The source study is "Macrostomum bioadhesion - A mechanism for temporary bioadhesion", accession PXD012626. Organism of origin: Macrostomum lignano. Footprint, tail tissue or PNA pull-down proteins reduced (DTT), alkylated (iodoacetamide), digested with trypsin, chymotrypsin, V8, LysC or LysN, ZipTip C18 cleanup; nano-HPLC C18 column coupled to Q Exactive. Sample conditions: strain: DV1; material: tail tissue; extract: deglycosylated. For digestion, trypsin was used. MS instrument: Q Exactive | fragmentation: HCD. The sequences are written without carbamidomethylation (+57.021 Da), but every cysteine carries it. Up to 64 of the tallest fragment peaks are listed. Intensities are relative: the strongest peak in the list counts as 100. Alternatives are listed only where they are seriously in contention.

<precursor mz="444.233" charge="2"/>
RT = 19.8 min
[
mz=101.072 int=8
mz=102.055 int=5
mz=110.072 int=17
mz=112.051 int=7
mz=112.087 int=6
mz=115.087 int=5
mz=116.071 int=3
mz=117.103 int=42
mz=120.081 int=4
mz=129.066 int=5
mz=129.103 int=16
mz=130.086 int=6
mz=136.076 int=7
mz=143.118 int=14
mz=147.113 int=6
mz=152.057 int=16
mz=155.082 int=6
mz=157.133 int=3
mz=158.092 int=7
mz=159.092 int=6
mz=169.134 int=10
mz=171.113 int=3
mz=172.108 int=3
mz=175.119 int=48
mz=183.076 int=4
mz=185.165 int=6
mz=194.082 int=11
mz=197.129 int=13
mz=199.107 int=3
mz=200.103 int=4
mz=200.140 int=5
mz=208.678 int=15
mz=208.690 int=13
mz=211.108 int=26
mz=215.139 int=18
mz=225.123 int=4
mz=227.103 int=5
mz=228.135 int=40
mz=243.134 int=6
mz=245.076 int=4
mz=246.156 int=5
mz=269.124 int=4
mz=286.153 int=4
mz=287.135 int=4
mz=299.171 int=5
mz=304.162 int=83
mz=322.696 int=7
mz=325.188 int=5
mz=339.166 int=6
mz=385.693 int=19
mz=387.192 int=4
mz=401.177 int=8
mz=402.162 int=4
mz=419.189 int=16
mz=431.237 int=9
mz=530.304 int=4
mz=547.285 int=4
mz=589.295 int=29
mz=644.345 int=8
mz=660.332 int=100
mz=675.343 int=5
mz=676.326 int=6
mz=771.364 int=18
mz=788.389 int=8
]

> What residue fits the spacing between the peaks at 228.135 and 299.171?
Observed difference: 71.036. Matching residue: alanine (A). Residue mass: 71.037.

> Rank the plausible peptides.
{"VQAGIDER": "99%"}

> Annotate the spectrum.
175.12 y1 +R, 304.16 y2 +E, 419.19 y3 +D, 589.30 y5 +GI, 660.33 y6 +A, 788.39 y7 +Q, 228.14 b2 +VQ, 299.17 b3 +A, 158.09 y1-NH3, 286.15 y2-H2O, 287.14 y2-NH3, 401.18 y3-H2O, 402.16 y3-NH3, 771.36 y7-NH3, 385.69 y7-H2O++, 211.11 b2-NH3, 339.17 b4-NH3, 200.14 a2, 129.07 AG internal, 143.12 GI-CO internal, 171.11 GI internal, 172.11 QA-CO internal, 200.10 QA internal, 245.08 DE internal, 101.07 immonium Q, 102.06 immonium E, 112.09 immonium R-NH3

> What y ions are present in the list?
y1, y2, y3, y5, y6 and y7.

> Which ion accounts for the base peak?
That's y6 at m/z 660.332, in other words the last 6 residues (AGIDER), charge 1+.